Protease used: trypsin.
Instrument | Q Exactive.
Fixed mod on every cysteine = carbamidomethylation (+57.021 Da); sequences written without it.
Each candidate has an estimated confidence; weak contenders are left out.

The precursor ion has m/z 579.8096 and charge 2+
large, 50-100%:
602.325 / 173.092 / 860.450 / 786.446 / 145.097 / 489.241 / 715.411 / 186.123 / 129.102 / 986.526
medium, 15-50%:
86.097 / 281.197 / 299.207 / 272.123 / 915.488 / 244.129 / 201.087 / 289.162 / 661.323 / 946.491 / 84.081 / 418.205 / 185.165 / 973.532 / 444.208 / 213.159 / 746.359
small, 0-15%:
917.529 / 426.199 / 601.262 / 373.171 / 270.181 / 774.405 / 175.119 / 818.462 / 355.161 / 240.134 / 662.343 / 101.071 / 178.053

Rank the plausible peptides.
1. TAAEAILAEGGR, 99%

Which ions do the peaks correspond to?
ion	m/z
y1	175.119
y3	289.162
y4	418.205
y5	489.241
y6	602.325
y7	715.411
y8	786.446
y9	915.488
y10	986.526
b2	173.092
b3	244.129
b4	373.171
b5	444.208
b4-H2O	355.161
b5-H2O	426.199
a2	145.097
AE internal	201.087
AAE internal	272.123
imm(L/I)	86.097

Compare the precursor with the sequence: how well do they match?
The computed m/z is 579.8093; the error is therefore +0.5 ppm.